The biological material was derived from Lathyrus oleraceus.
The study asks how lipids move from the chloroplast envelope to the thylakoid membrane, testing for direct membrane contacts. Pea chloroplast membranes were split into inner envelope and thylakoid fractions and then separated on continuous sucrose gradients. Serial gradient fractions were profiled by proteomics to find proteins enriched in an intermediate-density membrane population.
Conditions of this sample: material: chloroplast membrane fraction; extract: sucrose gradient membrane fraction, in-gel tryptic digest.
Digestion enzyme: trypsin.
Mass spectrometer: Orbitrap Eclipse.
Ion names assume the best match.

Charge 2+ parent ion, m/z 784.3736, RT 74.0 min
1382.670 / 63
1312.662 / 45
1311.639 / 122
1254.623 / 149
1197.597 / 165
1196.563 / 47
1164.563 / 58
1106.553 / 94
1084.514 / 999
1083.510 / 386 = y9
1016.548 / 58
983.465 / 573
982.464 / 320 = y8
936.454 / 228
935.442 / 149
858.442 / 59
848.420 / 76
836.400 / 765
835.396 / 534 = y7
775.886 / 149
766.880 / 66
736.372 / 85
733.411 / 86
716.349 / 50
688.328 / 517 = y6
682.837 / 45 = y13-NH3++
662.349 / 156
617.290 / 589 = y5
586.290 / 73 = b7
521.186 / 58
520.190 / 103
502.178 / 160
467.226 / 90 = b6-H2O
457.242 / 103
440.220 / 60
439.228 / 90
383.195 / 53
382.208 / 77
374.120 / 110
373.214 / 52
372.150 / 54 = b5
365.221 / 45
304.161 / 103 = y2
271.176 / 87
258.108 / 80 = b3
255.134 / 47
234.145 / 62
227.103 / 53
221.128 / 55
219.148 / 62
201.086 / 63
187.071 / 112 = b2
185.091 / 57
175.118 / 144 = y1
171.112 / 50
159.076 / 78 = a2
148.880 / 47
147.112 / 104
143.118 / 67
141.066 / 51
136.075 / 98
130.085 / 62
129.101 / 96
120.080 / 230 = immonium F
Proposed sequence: GQ[Deamidated]AGGLTFFAPSEER (confident)
Modified residues: deamidation on Q2; Elemental formula: C69H102N18O24; Calculated monoisotopic mass: 1566.7314 Da; Precursor error: +0.8 ppm; Explained intensity: 35%; Cleavages seen: 10 of 14; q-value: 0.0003; Protein match: AAA+ ATPase domain-containing protein (KIW84_050337, A0A9D5A987); Position in protein: 547-561; Precursor neutral mass: 1566.733 Da; Residues whose order the peaks leave open: G1-Q2, P11-E13